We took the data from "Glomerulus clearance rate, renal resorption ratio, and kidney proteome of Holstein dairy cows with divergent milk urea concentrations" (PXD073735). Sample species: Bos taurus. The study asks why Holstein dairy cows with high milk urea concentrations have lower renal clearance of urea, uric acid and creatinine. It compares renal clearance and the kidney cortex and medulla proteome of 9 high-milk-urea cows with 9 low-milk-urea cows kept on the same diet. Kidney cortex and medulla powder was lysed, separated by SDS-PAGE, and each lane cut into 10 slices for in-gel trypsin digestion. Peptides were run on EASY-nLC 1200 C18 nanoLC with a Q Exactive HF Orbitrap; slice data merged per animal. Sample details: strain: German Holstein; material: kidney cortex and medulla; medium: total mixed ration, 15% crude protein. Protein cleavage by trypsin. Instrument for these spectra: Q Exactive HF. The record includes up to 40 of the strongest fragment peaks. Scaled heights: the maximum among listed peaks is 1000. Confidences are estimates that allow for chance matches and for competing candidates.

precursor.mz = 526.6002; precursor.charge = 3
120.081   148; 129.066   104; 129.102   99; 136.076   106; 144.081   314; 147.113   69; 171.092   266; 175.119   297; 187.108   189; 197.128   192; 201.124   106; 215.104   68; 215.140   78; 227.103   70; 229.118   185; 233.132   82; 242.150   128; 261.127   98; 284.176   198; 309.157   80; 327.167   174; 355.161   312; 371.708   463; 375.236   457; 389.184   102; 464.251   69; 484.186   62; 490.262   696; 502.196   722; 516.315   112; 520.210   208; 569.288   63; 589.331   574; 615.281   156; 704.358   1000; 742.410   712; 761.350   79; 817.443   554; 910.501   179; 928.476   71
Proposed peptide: EGSVM[Oxidation]LQIDVDTVR
Confidence: near certain
Chemical formula: C65H112N18O25S
Calculated monoisotopic mass: 1576.7767 Da
Error: +1.3 ppm
Protein's organism: Bos taurus
Fragment assignments: 175.119 y1+; 375.236 y3+; 490.262 y4+; 589.331 y5+; 704.358 y6+; 817.443 y7+; 520.210 b5+; 761.350 b7+; 928.476 y8-NH3+; 464.251 y8-H2O++; 355.161 b4-H2O+; 502.196 b5-H2O+; 615.281 b6-H2O+; 187.108 SV internal; 201.124 TV internal; 215.104 DV internal; 229.118 ID internal; 233.132 M[Oxidation]L-CO internal; 242.150 LQ internal; 261.127 M[Oxidation]L internal; 389.184 M[Oxidation]LQ internal